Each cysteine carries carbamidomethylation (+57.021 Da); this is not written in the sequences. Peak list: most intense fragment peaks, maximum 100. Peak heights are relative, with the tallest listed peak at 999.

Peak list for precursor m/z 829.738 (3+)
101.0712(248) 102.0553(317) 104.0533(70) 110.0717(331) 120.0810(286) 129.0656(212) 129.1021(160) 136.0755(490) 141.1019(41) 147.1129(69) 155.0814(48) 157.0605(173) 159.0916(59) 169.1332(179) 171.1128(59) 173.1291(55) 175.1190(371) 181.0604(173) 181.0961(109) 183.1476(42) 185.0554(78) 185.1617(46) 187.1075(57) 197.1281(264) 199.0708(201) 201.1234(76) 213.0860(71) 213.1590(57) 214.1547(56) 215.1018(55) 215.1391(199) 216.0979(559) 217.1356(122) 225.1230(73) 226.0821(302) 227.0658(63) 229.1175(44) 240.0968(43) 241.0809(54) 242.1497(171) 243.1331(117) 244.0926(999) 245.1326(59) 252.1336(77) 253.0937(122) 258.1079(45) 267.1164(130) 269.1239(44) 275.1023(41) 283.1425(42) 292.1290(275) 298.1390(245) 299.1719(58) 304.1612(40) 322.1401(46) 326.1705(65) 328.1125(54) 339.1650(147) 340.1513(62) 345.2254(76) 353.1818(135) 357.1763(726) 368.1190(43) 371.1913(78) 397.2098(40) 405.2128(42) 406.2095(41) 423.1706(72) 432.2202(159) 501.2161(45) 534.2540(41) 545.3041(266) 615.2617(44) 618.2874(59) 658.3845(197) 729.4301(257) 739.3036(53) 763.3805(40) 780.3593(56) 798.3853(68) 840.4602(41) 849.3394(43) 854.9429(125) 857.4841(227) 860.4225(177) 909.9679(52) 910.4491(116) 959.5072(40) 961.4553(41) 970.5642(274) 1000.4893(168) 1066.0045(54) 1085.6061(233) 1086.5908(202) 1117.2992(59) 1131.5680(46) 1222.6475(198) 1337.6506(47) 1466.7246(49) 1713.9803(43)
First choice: NELMYQLEQ[Deamidated]DHDLQAILQER (confidence 99%)
Mods: deamidation on Q9; Formula: C106H167N29O38S; Monoisotopic mass: 2486.1748 Da; Share of listed intensity explained: 64%; Backbone bonds with an ion: 14 of 19; Source protein: ATP-dependent RNA helicase A (DHX9, Q08211); Residues: 366-385; Observed mass: 2486.192 Da
What each peak is:
mz,ion
101.0712,Imm-Q
102.0553,Imm-E
104.0533,Imm-M
110.0717,Imm-H
136.0755,Imm-Y
175.1190,y1
201.1234,internal DL-CO
214.1547,internal QL-CO
215.1391,internal EL-CO
216.0979,a2
217.1356,internal LM-CO
225.1230,internal EL-H2O
226.0821,b2-H2O
227.0658,b2-NH3
229.1175,internal DL
240.0968,internal QE-H2O
242.1497,internal QL
243.1331,internal EL
244.0926,b2
245.1326,internal LM
253.0937,internal DH
258.1079,internal QE
292.1290,internal YQ
304.1612,y2
339.1650,b3-H2O
340.1513,b3-NH3
353.1818,internal QLE-H2O
357.1763,b3
368.1190,internal DHD
371.1913,internal QLE
405.2128,internal YQL
423.1706,internal MYQ
432.2202,y3
534.2540,internal YQLE
545.3041,y4
658.3845,y5
729.4301,y6
798.3853,y13²⁺
840.4602,y7-NH3
857.4841,y7
910.4491,y15-NH3²⁺
970.5642,y8
1000.4893,y16²⁺
1066.0045,y17²⁺
1222.6475,y10
1466.7246,y12

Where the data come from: The sample material stems from Homo sapiens. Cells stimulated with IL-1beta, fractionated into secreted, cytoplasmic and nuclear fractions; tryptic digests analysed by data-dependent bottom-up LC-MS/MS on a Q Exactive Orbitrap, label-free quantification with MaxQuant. Experimental condition: strain: HUVEC (primary human umbilical vein endothelial cells); material: endothelial cells; treatment: interleukin 1-beta; extract: nuclear protein fraction; method: label-free DDA, Q Exactive. Proteins were proteolysed with trypsin. Precursor fragmentation: HCD.